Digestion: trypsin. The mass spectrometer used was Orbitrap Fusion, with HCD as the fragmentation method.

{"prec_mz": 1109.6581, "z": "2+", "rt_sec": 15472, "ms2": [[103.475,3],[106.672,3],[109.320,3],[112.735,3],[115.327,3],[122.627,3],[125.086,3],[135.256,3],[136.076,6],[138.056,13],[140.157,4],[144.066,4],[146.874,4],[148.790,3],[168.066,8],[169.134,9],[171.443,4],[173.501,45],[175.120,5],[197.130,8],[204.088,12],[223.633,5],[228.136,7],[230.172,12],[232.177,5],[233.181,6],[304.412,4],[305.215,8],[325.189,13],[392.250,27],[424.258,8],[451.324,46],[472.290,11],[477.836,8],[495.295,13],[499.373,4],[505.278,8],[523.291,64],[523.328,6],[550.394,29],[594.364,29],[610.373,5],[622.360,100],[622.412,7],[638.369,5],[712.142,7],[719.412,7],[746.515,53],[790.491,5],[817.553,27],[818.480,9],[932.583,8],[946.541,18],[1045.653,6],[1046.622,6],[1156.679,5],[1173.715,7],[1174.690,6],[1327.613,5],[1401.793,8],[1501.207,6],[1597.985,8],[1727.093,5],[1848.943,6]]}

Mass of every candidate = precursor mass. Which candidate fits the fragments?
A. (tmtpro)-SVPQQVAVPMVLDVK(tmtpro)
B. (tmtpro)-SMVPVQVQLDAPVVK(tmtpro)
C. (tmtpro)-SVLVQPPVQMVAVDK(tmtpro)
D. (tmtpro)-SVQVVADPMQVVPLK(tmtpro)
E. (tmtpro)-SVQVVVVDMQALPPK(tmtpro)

(tmtpro)-SMVPVQVQLDAPVVK(tmtpro), listed as B.

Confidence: high
Identified fragments:
mz,ion
169.134,int VP-CO
197.130,int VP
228.136,int VQ
305.215,whole tag
325.189,int PVQ
392.250,b1
424.258,int VPVQ
451.324,y1
495.295,a2
505.278,b2-H2O
523.291,b2
550.394,y2
594.364,a3
622.360,b3
719.412,b4
746.515,y4
790.491,a5
817.553,y5
818.480,b5
932.583,y6
946.541,b6
1045.653,y7
1173.715,y8
1401.793,b10